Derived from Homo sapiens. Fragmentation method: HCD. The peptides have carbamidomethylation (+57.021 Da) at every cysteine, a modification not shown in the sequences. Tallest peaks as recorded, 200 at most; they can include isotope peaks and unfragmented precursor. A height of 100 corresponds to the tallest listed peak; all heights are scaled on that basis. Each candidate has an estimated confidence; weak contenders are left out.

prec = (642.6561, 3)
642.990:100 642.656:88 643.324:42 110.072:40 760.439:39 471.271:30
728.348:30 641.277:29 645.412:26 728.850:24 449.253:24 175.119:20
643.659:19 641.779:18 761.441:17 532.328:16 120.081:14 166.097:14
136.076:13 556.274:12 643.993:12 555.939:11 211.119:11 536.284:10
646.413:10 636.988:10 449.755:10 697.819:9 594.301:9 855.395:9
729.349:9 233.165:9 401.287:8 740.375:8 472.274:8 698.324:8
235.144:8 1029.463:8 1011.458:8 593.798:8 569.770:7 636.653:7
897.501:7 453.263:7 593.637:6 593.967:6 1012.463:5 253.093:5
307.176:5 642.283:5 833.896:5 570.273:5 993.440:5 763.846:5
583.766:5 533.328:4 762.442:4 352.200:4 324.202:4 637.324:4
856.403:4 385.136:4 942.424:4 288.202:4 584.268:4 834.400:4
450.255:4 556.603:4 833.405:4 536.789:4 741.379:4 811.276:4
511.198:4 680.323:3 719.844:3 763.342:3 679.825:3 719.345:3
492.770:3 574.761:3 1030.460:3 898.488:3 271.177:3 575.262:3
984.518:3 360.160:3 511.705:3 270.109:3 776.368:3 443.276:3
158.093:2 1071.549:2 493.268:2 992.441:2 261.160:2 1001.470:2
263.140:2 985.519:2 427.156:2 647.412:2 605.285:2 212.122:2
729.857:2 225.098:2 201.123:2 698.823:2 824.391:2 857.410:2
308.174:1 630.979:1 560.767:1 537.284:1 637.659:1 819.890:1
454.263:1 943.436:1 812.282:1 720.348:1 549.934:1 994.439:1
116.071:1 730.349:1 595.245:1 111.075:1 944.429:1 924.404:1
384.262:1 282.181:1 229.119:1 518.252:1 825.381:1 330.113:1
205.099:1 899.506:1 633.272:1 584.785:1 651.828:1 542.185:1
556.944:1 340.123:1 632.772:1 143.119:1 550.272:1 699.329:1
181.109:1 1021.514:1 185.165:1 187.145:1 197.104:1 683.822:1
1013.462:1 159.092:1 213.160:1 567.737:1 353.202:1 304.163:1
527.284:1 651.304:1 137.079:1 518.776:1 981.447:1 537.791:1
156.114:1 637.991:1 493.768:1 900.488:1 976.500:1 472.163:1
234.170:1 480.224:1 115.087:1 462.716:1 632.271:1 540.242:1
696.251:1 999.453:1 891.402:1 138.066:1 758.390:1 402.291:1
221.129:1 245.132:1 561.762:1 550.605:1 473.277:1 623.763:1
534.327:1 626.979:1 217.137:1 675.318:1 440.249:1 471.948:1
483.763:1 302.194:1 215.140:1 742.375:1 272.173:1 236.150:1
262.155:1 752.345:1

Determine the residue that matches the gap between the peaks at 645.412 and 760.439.
They sit 115.027 apart, and that matches aspartate (D) (residue mass 115.027).

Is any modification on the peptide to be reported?
Yes, acetylation on the N-terminus.

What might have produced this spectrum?
#1 [+42.0106]-SLRPDEDSSHDLMLLR (high)

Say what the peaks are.
  110.072 H immonium
  111.075 H immonium isotope
  158.093 y1-NH3
  175.119 y1
  197.104 internal SH-CO
  201.123 internal DL-CO
  215.140 a2
  217.137 internal LM-CO
  225.098 internal SH
  229.119 internal DL
  245.132 internal LM
  253.093 internal HD
  271.177 y2-NH3
  288.202 y2
  340.123 internal SHD
  360.160 internal DLM
  384.262 y3-NH3
  401.287 y3
  402.291 y3 isotope
  427.156 internal DSSH
  440.249 y7-H2O^2
  449.253 y7^2
  449.755 y7^2 isotope
  450.255 y7^2 2nd isotope
  462.716 b8-H2O^2
  483.763 y8-H2O^2
  492.770 y8^2
  493.268 y8^2 isotope
  493.768 y8^2 2nd isotope
  527.284 y9-H2O^2
  532.328 y4
  533.328 y4 isotope
  534.327 y4 2nd isotope
  536.284 y9^2
  536.789 y9^2 isotope
  574.761 b10-H2O^2
  575.262 b10-H2O^2 isotope
  583.766 b10^2
  584.268 b10^2 isotope
  584.785 y10-H2O^2
  593.798 y10^2
  594.301 y10^2 isotope
  632.271 b11-H2O^2
  632.772 b11-H2O^2 isotope
  633.272 b11-H2O^2 2nd isotope
  636.653 parent-H2O^3
  636.988 parent-NH3^3
  637.324 parent-NH3^3 isotope
  637.659 parent-NH3^3 2nd isotope
  637.991 parent-NH3^3 3rd isotope
  645.412 y5
  646.413 y5 isotope
  647.412 y5 2nd isotope
  697.819 b12^2
  698.324 b12^2 isotope
  698.823 b12^2 2nd isotope
  699.329 b12^2 3rd isotope
  760.439 y6
  761.441 y6 isotope
  762.442 y6 2nd isotope
  763.342 b13^2
  763.846 b13^2 isotope
  819.890 b14^2
  833.405 y14-H2O^2
  833.896 y14-NH3^2
  834.400 y14-NH3^2 isotope
  855.395 b7
  856.403 b7 isotope
  857.410 b7 2nd isotope
  897.501 y7
  924.404 b8-H2O
  942.424 b8
  984.518 y8
  985.519 y8 isotope
  1011.458 b9-H2O
  1012.463 b9-H2O isotope
  1013.462 b9-H2O 2nd isotope
  1029.463 b9
  1030.460 b9 isotope
  1071.549 y9